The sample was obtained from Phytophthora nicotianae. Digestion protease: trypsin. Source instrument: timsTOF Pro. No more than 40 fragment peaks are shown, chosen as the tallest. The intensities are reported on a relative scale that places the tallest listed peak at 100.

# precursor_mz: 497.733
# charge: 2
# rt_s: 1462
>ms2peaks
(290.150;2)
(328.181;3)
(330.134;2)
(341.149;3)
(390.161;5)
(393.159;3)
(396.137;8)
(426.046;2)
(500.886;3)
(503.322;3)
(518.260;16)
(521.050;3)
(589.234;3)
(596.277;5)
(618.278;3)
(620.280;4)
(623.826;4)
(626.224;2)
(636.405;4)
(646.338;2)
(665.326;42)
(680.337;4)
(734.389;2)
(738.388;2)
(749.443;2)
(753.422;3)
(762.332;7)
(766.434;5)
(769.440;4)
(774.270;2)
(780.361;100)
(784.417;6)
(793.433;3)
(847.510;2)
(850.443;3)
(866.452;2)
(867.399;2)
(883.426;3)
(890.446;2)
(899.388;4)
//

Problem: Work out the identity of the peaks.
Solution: 290.150 (y2), 330.134 (b3), 518.260 (y4), 665.326 (y5), 780.361 (y6)

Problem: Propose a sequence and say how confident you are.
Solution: DVDFIDDR
How sure: very likely, 95%

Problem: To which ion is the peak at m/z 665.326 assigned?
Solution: The peak at m/z 665.326 is y5: the last 5 residues (FIDDR), charge 1+.

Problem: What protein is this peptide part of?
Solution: Inosine-5'-monophosphate dehydrogenase (L915_11119, W2GL96), residues 151 to 158 (other genes whose proteins hold it: 2).

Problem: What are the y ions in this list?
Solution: y2, y4, y5 and y6.

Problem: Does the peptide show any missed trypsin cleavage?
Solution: None were missed.